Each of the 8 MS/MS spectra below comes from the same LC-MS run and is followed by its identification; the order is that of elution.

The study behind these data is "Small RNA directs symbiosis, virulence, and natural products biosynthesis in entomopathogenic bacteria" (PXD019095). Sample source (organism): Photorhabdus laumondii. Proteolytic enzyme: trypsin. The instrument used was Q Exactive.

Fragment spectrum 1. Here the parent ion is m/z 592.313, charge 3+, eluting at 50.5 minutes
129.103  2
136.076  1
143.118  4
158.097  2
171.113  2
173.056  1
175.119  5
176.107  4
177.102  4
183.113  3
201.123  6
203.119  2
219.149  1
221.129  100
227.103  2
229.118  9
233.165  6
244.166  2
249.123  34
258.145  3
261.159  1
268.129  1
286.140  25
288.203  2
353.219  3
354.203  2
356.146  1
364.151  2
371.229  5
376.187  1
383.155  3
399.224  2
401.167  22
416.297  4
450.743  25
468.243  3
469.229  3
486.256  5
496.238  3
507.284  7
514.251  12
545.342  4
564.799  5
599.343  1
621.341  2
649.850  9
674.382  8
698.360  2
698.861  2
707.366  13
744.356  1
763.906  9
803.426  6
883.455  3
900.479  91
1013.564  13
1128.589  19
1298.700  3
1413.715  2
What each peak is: 143.118 = GL-CO internal | 171.113 = GL internal | 173.056 = DG internal | 175.119 = y1 | 201.123 = ID-CO internal | 221.129 = a2 | 227.103 = PE internal | 229.118 = ID internal | 233.165 = FI-CO internal | 249.123 = b2 | 258.145 = EK internal | 261.159 = FI internal | 286.140 = IDG internal | 288.203 = y2 | 353.219 = EKI-H2O internal | 356.146 = PEE internal | 371.229 = EKI internal | 376.187 = FID internal | 399.224 = IDGL internal | 401.167 = DGLD internal | 416.297 = y3 | 450.743 = y7^2+ | 469.229 = LPEE internal | 507.284 = y8^2+ | 545.342 = y4 | 564.799 = y9^2+ | 621.341 = y10^2+ | 649.850 = y11^2+ | 674.382 = y5 | 698.360 = y12-H2O^2+ | 698.861 = y12-H2O^2+ 13C | 707.366 = y12^2+ | 763.906 = y13^2+ | 803.426 = y6 | 883.455 = y7-NH3 | 900.479 = y7 | 1013.564 = y8 | 1128.589 = y9 | 1298.700 = y11 | 1413.715 = y12
Rank 1: TFIDGLDLPEEEKIR, very strong, 99%
Modified residues: none
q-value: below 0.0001

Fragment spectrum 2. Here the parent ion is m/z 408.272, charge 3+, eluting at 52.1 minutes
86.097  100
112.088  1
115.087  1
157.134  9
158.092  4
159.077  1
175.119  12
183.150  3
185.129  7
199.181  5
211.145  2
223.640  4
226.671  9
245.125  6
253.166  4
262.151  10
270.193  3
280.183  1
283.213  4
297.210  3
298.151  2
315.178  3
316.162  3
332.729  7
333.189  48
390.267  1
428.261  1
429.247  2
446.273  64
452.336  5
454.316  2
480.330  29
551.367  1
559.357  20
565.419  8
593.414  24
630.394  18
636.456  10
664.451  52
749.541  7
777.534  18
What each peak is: 86.097 = Imm-L/I | 112.088 = Imm-R-NH3 | 157.134 = IA-CO internal | 158.092 = y1-NH3 | 159.077 = AS internal | 175.119 = y1 | 183.150 = PI-CO internal | 185.129 = IA internal | 211.145 = PI internal | 223.640 = y4^2+ | 245.125 = y2-NH3 | 253.166 = b2-NH3 | 262.151 = y2 | 270.193 = b2 | 280.183 = y5^2+ | 297.210 = b5^2+ | 315.178 = y3-H2O | 316.162 = y3-NH3 | 332.729 = b6^2+ | 333.189 = y3 | 428.261 = y4-H2O | 429.247 = y4-NH3 | 446.273 = y4 | 452.336 = a4 | 480.330 = b4 | 559.357 = y5 | 565.419 = a5 | 593.414 = b5 | 630.394 = y6 | 636.456 = a6 | 664.451 = b6 | 749.541 = a7 | 777.534 = b7
Rank 1: IRPIIAILASR, very strong, 99%
Modified residues: none
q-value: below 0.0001

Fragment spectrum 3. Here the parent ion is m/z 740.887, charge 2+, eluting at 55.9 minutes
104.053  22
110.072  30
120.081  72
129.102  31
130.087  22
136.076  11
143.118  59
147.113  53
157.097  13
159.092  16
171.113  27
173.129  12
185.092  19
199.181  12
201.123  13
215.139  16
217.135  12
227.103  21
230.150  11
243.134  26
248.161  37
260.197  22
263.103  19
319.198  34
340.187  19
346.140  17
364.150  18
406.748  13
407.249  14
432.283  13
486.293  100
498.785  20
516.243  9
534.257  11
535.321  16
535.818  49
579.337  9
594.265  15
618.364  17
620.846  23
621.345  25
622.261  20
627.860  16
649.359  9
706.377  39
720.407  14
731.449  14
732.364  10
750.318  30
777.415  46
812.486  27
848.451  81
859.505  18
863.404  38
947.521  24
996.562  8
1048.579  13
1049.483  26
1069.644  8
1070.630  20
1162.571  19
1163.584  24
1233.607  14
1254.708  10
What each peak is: 120.081 = Imm-F | 129.102 = y1-H2O | 130.087 = y1-NH3 | 136.076 = Imm-Y | 143.118 = a2 | 147.113 = y1 | 171.113 = b2 | 173.129 = TV-CO internal | 201.123 = TV internal | 215.139 = EI-CO internal | 227.103 = PE internal | 243.134 = EI internal | 260.197 = y2 | 263.103 = FD internal | 340.187 = PEI internal | 346.140 = FDT-H2O internal | 364.150 = FDT internal | 486.293 = y4 | 516.243 = b5-H2O | 534.257 = b5 | 649.359 = y5 | 706.377 = y6 | 777.415 = y7 | 848.451 = y8 | 947.521 = y9
Rank 1: GIFDTVAAGYPEIK, very strong, 99%
Modified residues: none
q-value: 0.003

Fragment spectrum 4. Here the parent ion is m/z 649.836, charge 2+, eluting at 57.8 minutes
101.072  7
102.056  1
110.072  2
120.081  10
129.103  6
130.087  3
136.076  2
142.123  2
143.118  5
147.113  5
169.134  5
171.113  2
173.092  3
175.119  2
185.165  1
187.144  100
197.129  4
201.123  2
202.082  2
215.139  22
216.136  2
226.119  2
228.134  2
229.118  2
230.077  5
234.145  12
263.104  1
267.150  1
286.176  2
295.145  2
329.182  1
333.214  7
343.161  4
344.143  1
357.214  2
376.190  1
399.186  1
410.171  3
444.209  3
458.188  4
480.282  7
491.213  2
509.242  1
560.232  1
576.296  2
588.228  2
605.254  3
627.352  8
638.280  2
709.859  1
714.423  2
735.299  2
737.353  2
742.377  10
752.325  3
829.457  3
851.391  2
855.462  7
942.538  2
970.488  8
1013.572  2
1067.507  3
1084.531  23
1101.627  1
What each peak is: 120.081 = Imm-F | 129.103 = y1-H2O | 130.087 = y1-NH3 | 147.113 = y1 | 187.144 = a2 | 197.129 = b2-H2O | 201.123 = DL-CO internal | 202.082 = ND-CO internal | 215.139 = b2 | 216.136 = y2-H2O | 228.134 = LN internal | 229.118 = DL internal | 230.077 = ND internal | 234.145 = y2 | 263.104 = DF internal | 267.150 = FF-CO internal | 295.145 = FF internal | 329.182 = b3 | 333.214 = y3 | 343.161 = LND internal | 344.143 = DLD internal | 376.190 = LDF internal | 410.171 = DFF internal | 444.209 = b4 | 458.188 = NDLD internal | 480.282 = y4 | 491.213 = DLDF internal | 509.242 = DFFV internal | 627.352 = y5 | 742.377 = y6 | 855.462 = y7 | 970.488 = y8 | 1067.507 = y9-NH3 | 1084.531 = y9
Rank 1: TLNDLDFFVSK, very strong, 99%
Modified residues: none
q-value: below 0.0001

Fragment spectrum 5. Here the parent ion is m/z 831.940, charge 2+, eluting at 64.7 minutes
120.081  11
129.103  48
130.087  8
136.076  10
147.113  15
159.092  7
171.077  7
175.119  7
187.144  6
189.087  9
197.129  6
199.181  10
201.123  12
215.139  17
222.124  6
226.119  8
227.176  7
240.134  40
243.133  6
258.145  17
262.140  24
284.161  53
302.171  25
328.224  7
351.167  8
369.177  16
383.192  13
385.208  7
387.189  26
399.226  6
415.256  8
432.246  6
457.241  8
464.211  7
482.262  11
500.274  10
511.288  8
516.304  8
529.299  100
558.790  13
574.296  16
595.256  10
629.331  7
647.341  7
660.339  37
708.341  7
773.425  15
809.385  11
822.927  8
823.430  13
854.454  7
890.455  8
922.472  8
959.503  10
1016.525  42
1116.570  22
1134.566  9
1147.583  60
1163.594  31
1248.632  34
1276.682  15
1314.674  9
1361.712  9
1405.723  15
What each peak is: 129.103 = y1-H2O | 130.087 = y1-NH3 | 147.113 = y1 | 159.092 = Imm-W | 171.077 = b2-H2O | 189.087 = b2 | 262.140 = y2 | 284.161 = b3-H2O | 302.171 = b3 | 328.224 = TLI internal | 415.256 = b4 | 516.304 = b5 | 574.296 = y9^2+ | 595.256 = y4 | 708.341 = y5 | 809.385 = y6 | 823.430 = p-NH3^2+ | 922.472 = y7 | 1147.583 = y9 | 1248.632 = y10 | 1361.712 = y11
Rank 1: STLITPQLTLM[Oxidation]WDK, strong, 90% / STLITPQLTLMW[Oxidation]DK, very weak, 5%
Modified residues: oxidation on M11
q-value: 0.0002
Apparently also in the isolation window: EKELFGWIMPGIDK, 2+, precursor 831.93. Ions: 258.145 = b2 | 387.189 = b3 | 432.246 = y4 | 500.274 = b4 | 529.299 = y5 | 647.341 = b5 | 660.339 = y6 | 773.425 = y7 | 959.503 = y8 | 1016.525 = y9 | 1134.566 = b9 | 1163.594 = y10 | 1276.682 = y11 | 1405.723 = y12

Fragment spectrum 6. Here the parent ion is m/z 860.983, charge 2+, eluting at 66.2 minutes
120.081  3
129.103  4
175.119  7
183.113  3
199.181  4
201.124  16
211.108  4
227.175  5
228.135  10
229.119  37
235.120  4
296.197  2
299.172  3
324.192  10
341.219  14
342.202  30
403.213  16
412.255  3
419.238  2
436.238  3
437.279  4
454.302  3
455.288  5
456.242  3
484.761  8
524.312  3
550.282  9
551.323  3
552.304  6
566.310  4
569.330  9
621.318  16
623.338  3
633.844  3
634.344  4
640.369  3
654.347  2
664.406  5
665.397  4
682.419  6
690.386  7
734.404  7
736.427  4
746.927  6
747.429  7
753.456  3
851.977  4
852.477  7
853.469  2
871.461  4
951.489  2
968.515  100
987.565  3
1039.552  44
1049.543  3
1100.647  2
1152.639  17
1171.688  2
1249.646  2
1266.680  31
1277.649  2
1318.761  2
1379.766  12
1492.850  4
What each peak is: 120.081 = Imm-F | 175.119 = y1 | 199.181 = LL-CO internal | 201.124 = a2 | 211.108 = b2-H2O | 227.175 = LL internal | 228.135 = LN internal | 229.119 = b2 | 235.120 = PH internal | 299.172 = NLA internal | 324.192 = b3-H2O | 341.219 = LLN internal | 342.202 = b3 | 403.213 = y3 | 412.255 = LNLA internal | 419.238 = LAPH internal | 436.238 = y7^2+ | 437.279 = b4-H2O | 454.302 = LLNL internal | 455.288 = b4 | 484.761 = y8^2+ | 550.282 = y4 | 551.323 = b5-H2O | 552.304 = b5-NH3 | 566.310 = PHIAF internal | 569.330 = b5 | 621.318 = y5 | 633.844 = y11^2+ | 634.344 = y11^2+ 13C | 664.406 = b6-H2O | 682.419 = b6 | 690.386 = y12^2+ | 734.404 = y6 | 736.427 = b7-NH3 | 746.927 = y13^2+ | 747.429 = y13^2+ 13C | 753.456 = b7 | 851.977 = p-H2O^2+ | 852.477 = p-NH3^2+ | 871.461 = y7 | 951.489 = y8-NH3 | 968.515 = y8 | 987.565 = b9 | 1039.552 = y9 | 1100.647 = b10 | 1152.639 = y10 | 1171.688 = b11 | 1249.646 = y11-NH3 | 1266.680 = y11 | 1318.761 = b12 | 1379.766 = y12 | 1492.850 = y13
Rank 1: EVLLNLAPHIAFPMR, very strong, 99%
Modified residues: none
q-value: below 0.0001

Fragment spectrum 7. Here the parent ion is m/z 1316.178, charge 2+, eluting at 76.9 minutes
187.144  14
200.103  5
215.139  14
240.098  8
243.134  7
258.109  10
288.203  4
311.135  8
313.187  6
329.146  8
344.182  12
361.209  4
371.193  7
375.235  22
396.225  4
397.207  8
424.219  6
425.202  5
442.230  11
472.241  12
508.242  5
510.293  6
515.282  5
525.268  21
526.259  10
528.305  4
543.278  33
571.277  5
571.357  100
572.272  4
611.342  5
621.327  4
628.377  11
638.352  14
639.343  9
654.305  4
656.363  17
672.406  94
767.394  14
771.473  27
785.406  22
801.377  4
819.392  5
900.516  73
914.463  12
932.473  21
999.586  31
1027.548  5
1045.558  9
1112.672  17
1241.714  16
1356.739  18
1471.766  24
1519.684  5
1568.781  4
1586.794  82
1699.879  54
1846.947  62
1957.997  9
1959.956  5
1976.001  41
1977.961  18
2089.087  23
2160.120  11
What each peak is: 187.144 = a2 | 200.103 = QA internal | 215.139 = b2 | 240.098 = EQ-H2O internal | 243.134 = LE internal | 258.109 = EQ internal | 288.203 = y2 | 311.135 = EQA-H2O internal | 313.187 = QAL internal | 329.146 = EQA internal | 344.182 = b3 | 371.193 = LEQ internal | 375.235 = y3 | 442.230 = LEQA internal | 472.241 = b4 | 515.282 = a5 | 525.268 = b5-H2O | 543.278 = b5 | 571.357 = y5 | 628.377 = a6 | 638.352 = b6-H2O | 656.363 = b6 | 672.406 = y6 | 767.394 = b7-H2O | 771.473 = y7 | 785.406 = b7 | 900.516 = y8 | 914.463 = b8-H2O | 932.473 = b8 | 999.586 = y9 | 1027.548 = b9-H2O | 1045.558 = b9 | 1112.672 = y10 | 1241.714 = y11 | 1356.739 = y12 | 1471.766 = y13 | 1519.684 = b13 | 1568.781 = y14-H2O | 1586.794 = y14 | 1699.879 = y15 | 1846.947 = y16 | 1959.956 = b17 | 1976.001 = y17 | 2089.087 = y18 | 2160.120 = y19
Rank 1: TLEQALEFIDDDELVEVTPVSIR, very strong, 99%
Modified residues: none
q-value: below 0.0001

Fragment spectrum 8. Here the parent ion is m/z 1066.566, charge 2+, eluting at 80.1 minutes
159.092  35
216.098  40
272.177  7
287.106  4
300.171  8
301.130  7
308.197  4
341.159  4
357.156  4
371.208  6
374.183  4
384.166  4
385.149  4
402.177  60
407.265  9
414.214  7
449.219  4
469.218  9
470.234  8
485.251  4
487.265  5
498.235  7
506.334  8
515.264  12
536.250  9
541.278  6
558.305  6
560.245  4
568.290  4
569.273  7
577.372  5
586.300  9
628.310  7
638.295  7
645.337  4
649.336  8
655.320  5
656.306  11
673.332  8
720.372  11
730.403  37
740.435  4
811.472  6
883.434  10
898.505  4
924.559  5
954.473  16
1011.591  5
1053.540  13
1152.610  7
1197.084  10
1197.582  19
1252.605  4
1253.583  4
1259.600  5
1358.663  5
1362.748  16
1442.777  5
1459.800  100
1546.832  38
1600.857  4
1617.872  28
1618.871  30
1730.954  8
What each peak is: 159.092 = Imm-W | 216.098 = b2 | 272.177 = WL-CO internal | 300.171 = WL internal | 301.130 = NW internal | 308.197 = PPL internal | 371.208 = WLA internal | 374.183 = a3 | 384.166 = b3-H2O | 385.149 = b3-NH3 | 402.177 = b3 | 407.265 = PPLV internal | 414.214 = NWL internal | 449.219 = y4 | 485.251 = NWLA internal | 487.265 = a4 | 498.235 = b4-NH3 | 506.334 = PPLVV internal | 515.264 = b4 | 536.250 = y5 | 558.305 = a5 | 568.290 = b5-H2O | 569.273 = b5-NH3 | 577.372 = PPLVVA internal | 586.300 = b5 | 645.337 = a6 | 649.336 = y6 | 655.320 = b6-H2O | 656.306 = b6-NH3 | 673.332 = b6 | 720.372 = y7 | 730.403 = y14^2+ | 883.434 = y8 | 954.473 = y9 | 1053.540 = y10 | 1152.610 = y11 | 1362.748 = y13 | 1442.777 = y14-NH3 | 1459.800 = y14 | 1546.832 = y15 | 1600.857 = y16-NH3 | 1617.872 = y16 | 1618.871 = y16 13C | 1730.954 = y17
Rank 1: TNWLASPPLVVAYALSGNMK, very strong, 99%
Modified residues: none
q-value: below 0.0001